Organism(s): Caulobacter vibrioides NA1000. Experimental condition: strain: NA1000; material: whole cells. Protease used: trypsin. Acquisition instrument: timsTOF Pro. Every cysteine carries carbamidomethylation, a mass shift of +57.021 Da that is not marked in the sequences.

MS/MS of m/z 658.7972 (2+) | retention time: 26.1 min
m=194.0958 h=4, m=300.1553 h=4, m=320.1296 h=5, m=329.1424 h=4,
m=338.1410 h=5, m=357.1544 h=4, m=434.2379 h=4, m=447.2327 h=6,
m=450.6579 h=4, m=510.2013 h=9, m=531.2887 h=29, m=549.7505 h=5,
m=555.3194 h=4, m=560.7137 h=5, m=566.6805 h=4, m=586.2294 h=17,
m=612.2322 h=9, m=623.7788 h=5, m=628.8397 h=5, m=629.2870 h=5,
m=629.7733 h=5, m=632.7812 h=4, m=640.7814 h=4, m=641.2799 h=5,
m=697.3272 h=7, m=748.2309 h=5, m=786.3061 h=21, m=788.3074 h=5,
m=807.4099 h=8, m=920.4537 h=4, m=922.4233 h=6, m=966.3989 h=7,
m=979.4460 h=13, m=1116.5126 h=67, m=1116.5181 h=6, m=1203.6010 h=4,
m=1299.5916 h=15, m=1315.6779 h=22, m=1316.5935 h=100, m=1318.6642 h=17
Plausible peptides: {"AEHGDFEPTWK": 0.99}
Chemical formula: C60H81N15O19 | Precursor error: -2.6 ppm | Explained intensity: 60% | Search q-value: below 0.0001 | Source protein: Amidophosphoribosyltransferase family protein (CCNA_00873, A0A0H3C5S9) | Taxon: Caulobacter vibrioides | Precursor neutral mass: 1315.580 Da | Order taken from the database: A1-E2, F6-E7, T9-K11
Ion assignments: {"320.13": "b3-H2O", "338.14": "b3", "434.24": "y3", "510.20": "b5", "531.29": "y4", "549.75": "y9-H2O(2+)", "786.31": "b7", "807.41": "y6", "922.42": "y7", "966.40": "b9-H2O", "979.45": "y8", "1116.51": "y9", "1316.59": "p"}